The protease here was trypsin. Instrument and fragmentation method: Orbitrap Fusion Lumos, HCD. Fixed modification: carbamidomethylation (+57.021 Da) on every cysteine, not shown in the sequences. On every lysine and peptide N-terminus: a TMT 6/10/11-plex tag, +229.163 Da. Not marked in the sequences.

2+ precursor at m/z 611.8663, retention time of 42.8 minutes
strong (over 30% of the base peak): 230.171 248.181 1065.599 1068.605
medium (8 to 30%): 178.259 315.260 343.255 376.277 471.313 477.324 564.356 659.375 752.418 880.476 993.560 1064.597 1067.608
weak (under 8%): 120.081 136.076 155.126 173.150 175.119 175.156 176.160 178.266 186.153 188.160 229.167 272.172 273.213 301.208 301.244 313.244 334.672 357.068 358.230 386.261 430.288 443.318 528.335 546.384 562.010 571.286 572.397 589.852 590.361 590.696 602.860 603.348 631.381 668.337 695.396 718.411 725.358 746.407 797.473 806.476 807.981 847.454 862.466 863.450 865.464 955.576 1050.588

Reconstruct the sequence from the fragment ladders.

Neutral precursor mass: 1221.718 Da, from m/z 611.8663 at charge 2+.

y ions, from the C-terminus, starting at water plus a proton (19.018):
y1 376.277: +357.259 = K(+229.16)
y2 477.324: +101.047 = T
y3 564.356: +87.032 = S
y4 695.396: +131.040 = M
y5 752.418: +57.022 = G
y6 880.476: +128.058 = Q
Gap from the last y ion to MH+: 342.25 = L/I with the terminal +229.16

b ladder (N-terminus first), start = proton (1.007):
b1 343.255: +342.248 = L/I with the terminal +229.16
b2 471.313: +128.058 = Q
b3 528.335: +57.022 = G
b4 659.375: +131.040 = M
b5 746.407: +87.032 = S
b6 847.454: +101.047 = T
Between the last b ion and the whole peptide (MH+ - H2O): 357.26 = K(+229.16)

It matches LQGMSTK, which is 1221.716 Da by calculation. Telling L from I takes more than these masses.

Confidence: 99%
Assignments: 230.171 is whole tag, 343.255 is b1+, 376.277 is y1+, 880.476 is y6+, 752.418 is y5+, 315.260 is a1+, 471.313 is b2+, 564.356 is y3+, 659.375 is b4+, 477.324 is y2+, 528.335 is b3+, 631.381 is a4+, 746.407 is b5+, 863.450 is y6-NH3+, 695.396 is y4+, 602.860 is prec-H2O++, 847.454 is b6+, 443.318 is a2+, 862.466 is y6-H2O+, 603.348 is prec-NH3++, 718.411 is a5+